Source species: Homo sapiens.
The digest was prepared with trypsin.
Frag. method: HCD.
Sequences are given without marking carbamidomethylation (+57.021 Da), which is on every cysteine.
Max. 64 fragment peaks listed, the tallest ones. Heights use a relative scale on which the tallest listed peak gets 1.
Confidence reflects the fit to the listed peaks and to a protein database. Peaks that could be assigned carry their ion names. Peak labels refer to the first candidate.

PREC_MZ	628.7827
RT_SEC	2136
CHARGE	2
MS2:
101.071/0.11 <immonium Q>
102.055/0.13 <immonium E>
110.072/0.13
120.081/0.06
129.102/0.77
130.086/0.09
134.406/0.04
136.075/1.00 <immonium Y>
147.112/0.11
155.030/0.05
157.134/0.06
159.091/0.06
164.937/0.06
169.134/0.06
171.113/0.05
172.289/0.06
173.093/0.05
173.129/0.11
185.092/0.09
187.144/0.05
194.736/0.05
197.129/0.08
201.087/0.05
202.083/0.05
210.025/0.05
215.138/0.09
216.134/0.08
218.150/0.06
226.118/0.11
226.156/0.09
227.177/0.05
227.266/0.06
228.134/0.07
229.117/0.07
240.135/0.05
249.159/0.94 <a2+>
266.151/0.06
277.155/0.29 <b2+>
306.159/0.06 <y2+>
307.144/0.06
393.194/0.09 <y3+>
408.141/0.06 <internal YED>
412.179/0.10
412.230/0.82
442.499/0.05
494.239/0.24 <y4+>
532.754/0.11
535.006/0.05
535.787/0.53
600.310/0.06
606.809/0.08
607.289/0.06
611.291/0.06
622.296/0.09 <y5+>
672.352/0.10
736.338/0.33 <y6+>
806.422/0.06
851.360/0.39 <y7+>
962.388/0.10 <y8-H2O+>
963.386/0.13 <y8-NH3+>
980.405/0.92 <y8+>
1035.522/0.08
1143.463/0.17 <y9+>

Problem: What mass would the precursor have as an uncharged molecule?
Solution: Mass (neutral) 1255.551 Da, computed as (m/z − 1.00728) × 2.

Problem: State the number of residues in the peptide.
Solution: Length: 10 residues.

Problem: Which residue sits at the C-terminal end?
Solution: M (methionine).

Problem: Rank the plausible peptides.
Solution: LYEDNQTSRM (firm)

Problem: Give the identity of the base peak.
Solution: m/z 136.075 is labelled immonium Y, which refers to the immonium ion of tyrosine.